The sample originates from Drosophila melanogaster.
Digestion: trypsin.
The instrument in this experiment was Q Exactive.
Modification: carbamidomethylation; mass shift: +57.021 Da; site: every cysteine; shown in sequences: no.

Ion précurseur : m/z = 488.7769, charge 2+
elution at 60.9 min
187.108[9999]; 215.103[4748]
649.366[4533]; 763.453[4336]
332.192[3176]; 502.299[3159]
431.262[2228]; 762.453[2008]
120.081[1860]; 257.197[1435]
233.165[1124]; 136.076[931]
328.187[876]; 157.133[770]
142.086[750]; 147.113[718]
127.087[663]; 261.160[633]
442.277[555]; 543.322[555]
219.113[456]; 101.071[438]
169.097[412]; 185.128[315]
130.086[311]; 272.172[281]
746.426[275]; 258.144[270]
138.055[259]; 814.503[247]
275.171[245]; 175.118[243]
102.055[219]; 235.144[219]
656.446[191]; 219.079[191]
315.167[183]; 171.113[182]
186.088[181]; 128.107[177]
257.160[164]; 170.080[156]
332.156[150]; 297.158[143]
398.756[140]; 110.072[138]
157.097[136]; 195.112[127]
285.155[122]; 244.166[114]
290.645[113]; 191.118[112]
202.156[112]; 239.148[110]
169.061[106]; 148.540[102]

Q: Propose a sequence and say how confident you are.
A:
#1 DVLFAVGQK - 99%

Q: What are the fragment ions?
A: 147.113 is y1; 275.171 is y2; 332.192 is y3; 431.262 is y4; 502.299 is y5; 649.366 is y6; 762.453 is y7; 215.103 is b2; 328.187 is b3; 130.086 is y1-NH3; 257.160 is y2-H2O; 258.144 is y2-NH3; 315.167 is y3-NH3; 187.108 is a2; 157.097 is int(VG); 171.113 is int(AV); 186.088 is int(GQ); 191.118 is int(FA-CO); 219.113 is int(FA); 233.165 is int(LF-CO); 261.160 is int(LF); 285.155 is int(VGQ); 101.071 is imm Q; 120.081 is imm F

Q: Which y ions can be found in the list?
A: y1, y2, y3, y4, y5, y6 and y7.

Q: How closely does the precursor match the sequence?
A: Against the calculated m/z of 488.7767, the error is +0.3 ppm.

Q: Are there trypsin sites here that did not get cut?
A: Zero missed sites.